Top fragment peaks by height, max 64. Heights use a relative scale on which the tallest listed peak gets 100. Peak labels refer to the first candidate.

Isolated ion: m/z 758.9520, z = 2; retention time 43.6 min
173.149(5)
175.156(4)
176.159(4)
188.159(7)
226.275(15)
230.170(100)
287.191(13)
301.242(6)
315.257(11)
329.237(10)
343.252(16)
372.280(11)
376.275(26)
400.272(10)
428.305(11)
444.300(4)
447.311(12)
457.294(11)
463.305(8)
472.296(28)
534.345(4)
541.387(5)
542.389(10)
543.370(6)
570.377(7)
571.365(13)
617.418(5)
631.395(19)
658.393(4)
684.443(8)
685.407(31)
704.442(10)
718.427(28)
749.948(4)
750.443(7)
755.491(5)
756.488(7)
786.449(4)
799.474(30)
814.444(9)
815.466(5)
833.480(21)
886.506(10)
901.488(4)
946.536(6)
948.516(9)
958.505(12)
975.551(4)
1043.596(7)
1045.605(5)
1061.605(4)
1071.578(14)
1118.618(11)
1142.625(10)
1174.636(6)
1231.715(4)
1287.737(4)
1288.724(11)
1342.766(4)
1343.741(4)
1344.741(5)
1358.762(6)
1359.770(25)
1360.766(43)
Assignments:
y1	376.275
y2	463.305
y3	534.345
y4	631.395
y5	718.427
y7	946.536
y8	1045.605
y9	1174.636
b1	343.252
b2	472.296
b3	571.365
b4	684.443
b5	799.474
b6	886.506
a1	315.257
a2	444.300
a3	543.370
precursor-H2O++	749.948
precursor-NH3++	750.443
intact tag	230.170
Call: (tmt)-IEVLDSPASK(tmt)
How sure: very strong, 99%
PTMs: a TMT 6/10/11-plex tag on the N-terminus and a TMT 6/10/11-plex tag on K10 | Formula: C62[13C]8H119N13[15N]2O21 | Error: -1.3 ppm | Bonds covered: 9 of 9 | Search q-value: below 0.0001 | Observed mass: 1515.889 Da | Order not shown by the fragments: none

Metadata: Source organism: Homo sapiens. Experimental condition: strain: SaOS-2; material: osteosarcoma cells; tmt mix: MST4 overexpression and empty vector control, three replicates each. Peptides were produced with trypsin as the protease. Recorded with HCD fragmentation (instrument: Orbitrap Fusion).